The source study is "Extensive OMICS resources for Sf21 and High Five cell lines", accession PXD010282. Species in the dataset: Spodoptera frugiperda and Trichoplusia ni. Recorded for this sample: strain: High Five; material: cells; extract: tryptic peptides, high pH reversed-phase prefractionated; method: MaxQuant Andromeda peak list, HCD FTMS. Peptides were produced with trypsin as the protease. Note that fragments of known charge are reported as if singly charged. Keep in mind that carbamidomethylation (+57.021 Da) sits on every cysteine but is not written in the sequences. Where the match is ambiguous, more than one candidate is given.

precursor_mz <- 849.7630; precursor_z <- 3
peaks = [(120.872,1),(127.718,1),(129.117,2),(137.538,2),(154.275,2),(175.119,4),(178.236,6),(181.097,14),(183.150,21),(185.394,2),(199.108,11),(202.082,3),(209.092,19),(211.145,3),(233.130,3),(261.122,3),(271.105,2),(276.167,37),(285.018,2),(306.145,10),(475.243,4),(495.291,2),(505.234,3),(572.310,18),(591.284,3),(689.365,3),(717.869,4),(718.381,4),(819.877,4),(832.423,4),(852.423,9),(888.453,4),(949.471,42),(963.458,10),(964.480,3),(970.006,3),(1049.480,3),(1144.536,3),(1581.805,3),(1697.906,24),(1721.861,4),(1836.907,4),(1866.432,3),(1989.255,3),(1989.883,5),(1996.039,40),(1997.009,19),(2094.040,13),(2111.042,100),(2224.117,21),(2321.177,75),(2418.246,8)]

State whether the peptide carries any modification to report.
Yes, it is modified: deamidation on N5.

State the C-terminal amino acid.
Arginine [R].

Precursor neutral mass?
Using (m/z − 1.00728) × 3, the mass is 2546.267 Da.

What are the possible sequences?
1. EPPLN(+0.98)GYLLDRDTLPYLANDTR (90%)

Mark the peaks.
175.12 = y1, 276.17 = y2, 505.23 = y4, 689.37 = y6, 852.42 = y7, 949.47 = y8, 475.24 = y8^2, 717.87 = y12^2, 888.45 = y15^2, 970.01 = y16^2, 1996.04 = y17, 2111.04 = y18, 2224.12 = y19, 2321.18 = y20, 2418.25 = y21, 2094.04 = y18-NH3, 209.09 = b2-H2O, 306.15 = b3-H2O, 591.28 = b6-H2O, 1581.81 = b14-NH3, 199.11 = a2, 183.15 = int PL-CO, 211.15 = int PL, 233.13 = int PY-CO, 261.12 = int PY

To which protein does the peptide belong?
CCR4-NOT transcription complex subunit 4 (LOC113498099, A0A7E5VZN5, Trichoplusia ni), residues 519 to 540.

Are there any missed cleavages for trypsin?
1 left uncut: after R11.

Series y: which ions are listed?
y1, y2, y4, y6, y7, y8, y12, y15, y16, y17, y18, y19, y20 and y21.

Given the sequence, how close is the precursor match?
Using the theoretical m/z of 849.7624, one obtains an error of +0.7 ppm.